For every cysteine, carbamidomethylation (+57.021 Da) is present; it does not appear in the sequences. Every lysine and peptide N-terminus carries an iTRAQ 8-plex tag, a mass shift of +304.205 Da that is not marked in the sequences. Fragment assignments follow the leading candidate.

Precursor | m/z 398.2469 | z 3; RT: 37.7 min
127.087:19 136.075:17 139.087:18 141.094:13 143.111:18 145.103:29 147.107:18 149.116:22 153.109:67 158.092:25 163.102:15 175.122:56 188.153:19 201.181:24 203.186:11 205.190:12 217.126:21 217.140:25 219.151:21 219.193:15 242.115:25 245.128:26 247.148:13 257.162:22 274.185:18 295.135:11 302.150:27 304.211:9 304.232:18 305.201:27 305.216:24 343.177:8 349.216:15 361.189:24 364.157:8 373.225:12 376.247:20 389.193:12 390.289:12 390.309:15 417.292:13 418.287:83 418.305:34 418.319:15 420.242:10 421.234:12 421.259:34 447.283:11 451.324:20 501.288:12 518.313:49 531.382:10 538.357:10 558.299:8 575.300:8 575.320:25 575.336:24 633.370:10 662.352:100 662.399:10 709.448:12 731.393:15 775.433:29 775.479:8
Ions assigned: y1 +R = 175.122, y2 +V = 274.185, y3 +F = 421.259, y4 +P = 518.313, y5 +G = 575.336, y6 +S = 662.352, y7 +L = 775.433, b1 +I = 418.305, b2 +L = 531.382, y1-NH3 = 158.092, y2-NH3 = 257.162, y4-NH3 = 501.288, y5-NH3 = 558.299, a1 = 390.309, int. SGP = 242.115, int. GPF = 302.150, whole tag = 305.216
Candidate: ILSGPFVR (confidence 99%)
Theoretical neutral mass: 1191.7282 Da
Error: -7.8 ppm
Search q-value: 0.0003
Precursor neutral mass: 1191.719 Da

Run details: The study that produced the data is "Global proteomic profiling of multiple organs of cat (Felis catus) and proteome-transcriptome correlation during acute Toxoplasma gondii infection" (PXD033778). The sample analysed here came from Felis catus. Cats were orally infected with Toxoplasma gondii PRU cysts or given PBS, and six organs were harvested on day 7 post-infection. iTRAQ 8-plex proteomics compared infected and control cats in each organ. The sample: time: 7 days post-infection. Enzyme: trypsin. Analysis was carried out on TripleTOF 5600.